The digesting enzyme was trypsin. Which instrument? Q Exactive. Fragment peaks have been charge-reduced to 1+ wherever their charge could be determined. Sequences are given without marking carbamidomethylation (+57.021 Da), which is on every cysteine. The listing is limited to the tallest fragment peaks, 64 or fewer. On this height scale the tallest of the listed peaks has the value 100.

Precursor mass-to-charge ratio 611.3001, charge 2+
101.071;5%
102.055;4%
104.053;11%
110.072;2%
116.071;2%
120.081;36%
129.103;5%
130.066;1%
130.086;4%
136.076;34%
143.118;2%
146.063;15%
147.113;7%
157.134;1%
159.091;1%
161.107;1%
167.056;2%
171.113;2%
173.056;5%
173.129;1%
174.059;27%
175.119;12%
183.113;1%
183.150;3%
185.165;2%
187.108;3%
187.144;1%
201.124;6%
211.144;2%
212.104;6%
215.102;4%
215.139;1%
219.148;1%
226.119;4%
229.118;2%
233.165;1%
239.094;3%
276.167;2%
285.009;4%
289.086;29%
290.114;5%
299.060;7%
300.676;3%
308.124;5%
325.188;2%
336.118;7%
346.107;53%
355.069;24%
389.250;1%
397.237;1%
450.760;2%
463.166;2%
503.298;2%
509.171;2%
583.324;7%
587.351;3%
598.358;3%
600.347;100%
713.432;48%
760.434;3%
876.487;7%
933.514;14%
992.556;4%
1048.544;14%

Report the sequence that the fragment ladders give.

The precursor at m/z 611.3001, charge 2+, has a neutral mass of 1220.586 Da.

We read the y series from the C-terminus, starting from water plus a proton (19.018):
y1 175.119: +156.101 = R
y2 276.167: +101.048 = T
y3 389.250: +113.083 = L/I
y4 503.298: +114.048 = N
y5 600.347: +97.049 = P
y6 713.432: +113.085 = L/I
y7 876.487: +163.055 = Y
y8 933.514: +57.027 = G
y9 1048.544: +115.030 = D
The whole peptide (MH+) lies 173.05 above the last y ion, matching M with the terminal +42.01

For the b series, read from the N-terminus and start from a proton (1.007):
b1 174.059: +173.052 = M with the terminal +42.01
b2 289.086: +115.027 = D
b3 346.107: +57.021 = G
b4 509.171: +163.064 = Y

The matching peptide is [Acetyl]-MDGYLPNLTR; 1220.586 Da is its calculated mass. These steps cannot tell L from I.

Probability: 99%
Peak labels: 104.05 = imm(M); 136.08 = imm(Y); 146.06 = a1+; 173.06 = internal DG; 174.06 = b1+; 175.12 = y1+; 183.15 = internal LP-CO; 187.14 = internal LT-CO; 211.14 = internal LP; 212.10 = internal PN; 215.14 = internal LT; 276.17 = y2+; 289.09 = b2+; 300.68 = y5++; 325.19 = internal LPN; 336.12 = internal DGY; 346.11 = b3+; 389.25 = y3+; 503.30 = y4+; 509.17 = b4+; 583.32 = y5-NH3+; 600.35 = y5+; 713.43 = y6+; 876.49 = y7+; 933.51 = y8+; 1048.54 = y9+